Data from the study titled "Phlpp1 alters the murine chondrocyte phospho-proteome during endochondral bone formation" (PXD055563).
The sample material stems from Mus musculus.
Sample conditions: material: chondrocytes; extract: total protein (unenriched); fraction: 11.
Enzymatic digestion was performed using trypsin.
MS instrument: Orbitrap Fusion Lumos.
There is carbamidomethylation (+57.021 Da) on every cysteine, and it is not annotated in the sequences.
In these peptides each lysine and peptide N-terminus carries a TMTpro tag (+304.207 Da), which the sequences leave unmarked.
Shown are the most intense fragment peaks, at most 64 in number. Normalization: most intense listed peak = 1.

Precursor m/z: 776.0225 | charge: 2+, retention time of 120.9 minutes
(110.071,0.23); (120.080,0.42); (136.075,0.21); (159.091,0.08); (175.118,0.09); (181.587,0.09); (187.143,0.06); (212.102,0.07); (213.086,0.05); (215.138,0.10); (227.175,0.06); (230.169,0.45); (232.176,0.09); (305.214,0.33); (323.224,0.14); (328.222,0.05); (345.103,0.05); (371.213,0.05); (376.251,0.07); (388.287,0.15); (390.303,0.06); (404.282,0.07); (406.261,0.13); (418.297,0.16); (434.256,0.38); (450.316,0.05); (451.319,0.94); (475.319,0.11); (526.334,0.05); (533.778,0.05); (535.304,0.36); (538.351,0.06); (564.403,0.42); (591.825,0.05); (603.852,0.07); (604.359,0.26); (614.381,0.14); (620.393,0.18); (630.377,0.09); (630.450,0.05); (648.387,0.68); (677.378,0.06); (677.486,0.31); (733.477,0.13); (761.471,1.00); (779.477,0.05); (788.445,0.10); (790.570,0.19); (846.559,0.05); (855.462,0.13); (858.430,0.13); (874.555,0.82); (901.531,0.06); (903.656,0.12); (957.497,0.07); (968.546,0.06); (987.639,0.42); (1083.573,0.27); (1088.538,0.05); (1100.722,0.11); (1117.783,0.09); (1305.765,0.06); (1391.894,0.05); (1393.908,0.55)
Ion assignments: 451.319 [y1 +K]; 564.403 [y2 +L]; 677.486 [y3 +L]; 790.570 [y4 +L]; 903.656 [y5 +L]; 1117.783 [y7 +TL]; 434.256 [b1 +E]; 535.304 [b2 +T]; 648.387 [b3 +L]; 761.471 [b4 +L]; 874.555 [b5 +L]; 987.639 [b6 +L]; 1100.722 [b7 +L]; 630.377 [b3-H2O]; 406.261 [a1]; 620.393 [a3]; 733.477 [a4]; 846.559 [a5]; 187.143 [int. TL-CO]; 215.138 [int. TL]; 227.175 [int. LL]; 328.222 [int. TLL]; 305.214 [tag ion]
Potential peptides:
1. ETLLLLLK	0.95
Mods: only the fixed ones
Elemental formula: C61[13C]14H133N11[15N]4O18
Calculated monoisotopic mass: 1550.0304 Da
Explained intensity: 58%
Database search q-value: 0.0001